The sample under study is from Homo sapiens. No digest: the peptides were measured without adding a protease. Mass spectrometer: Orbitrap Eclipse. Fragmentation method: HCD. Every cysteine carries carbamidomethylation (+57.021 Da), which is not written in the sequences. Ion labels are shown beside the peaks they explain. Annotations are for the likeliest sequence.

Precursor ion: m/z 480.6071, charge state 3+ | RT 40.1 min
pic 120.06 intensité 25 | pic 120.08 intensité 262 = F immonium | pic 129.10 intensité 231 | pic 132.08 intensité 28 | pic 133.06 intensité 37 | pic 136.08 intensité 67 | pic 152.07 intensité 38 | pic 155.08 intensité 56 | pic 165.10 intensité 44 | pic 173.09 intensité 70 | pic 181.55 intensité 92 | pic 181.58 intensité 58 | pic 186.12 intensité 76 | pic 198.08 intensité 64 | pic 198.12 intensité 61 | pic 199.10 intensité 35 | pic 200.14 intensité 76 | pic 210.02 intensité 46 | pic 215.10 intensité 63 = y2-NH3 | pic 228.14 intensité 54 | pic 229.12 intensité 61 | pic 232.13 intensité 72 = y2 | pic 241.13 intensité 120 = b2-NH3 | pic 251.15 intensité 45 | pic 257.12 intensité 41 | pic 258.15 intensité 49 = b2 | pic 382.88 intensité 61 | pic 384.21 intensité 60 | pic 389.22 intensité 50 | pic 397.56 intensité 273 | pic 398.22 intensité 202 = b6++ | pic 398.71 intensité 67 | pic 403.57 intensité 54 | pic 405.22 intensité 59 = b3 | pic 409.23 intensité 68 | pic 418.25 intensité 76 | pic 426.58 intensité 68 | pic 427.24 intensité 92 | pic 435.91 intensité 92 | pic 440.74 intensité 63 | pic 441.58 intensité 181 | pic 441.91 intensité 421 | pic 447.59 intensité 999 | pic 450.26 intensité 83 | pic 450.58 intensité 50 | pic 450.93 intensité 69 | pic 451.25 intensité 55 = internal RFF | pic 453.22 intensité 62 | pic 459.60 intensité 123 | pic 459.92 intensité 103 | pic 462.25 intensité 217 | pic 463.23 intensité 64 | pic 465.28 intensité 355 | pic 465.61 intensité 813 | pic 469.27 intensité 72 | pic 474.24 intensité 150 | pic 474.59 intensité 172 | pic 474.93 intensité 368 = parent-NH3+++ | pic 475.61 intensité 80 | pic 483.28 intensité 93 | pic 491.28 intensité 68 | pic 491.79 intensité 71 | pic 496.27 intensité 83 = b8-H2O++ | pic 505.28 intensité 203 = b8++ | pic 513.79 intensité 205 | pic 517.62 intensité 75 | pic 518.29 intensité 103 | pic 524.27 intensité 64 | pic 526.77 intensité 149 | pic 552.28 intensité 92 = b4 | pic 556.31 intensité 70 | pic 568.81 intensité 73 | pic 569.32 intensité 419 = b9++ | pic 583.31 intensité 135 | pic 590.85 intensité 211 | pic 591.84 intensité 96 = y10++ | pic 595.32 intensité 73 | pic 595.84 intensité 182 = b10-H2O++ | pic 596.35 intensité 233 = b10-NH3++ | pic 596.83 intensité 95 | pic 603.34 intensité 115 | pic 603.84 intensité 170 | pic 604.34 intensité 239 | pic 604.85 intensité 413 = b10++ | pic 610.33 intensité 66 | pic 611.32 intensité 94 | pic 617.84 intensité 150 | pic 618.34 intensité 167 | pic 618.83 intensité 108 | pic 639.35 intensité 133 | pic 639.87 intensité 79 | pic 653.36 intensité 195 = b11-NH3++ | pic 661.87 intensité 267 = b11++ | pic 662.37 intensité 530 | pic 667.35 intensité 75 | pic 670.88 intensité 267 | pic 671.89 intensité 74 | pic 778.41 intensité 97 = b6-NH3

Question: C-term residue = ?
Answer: V, that is, valine.

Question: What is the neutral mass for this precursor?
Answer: 1438.799 Da, where the mass equals 3 times (m/z − 1.00728).

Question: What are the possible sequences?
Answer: TRFFSRITKANV
Conf.: very strong

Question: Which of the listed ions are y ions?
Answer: y2 and y10.

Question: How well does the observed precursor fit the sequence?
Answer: The theoretical m/z is 480.6088, which gives an error of -3.5 ppm.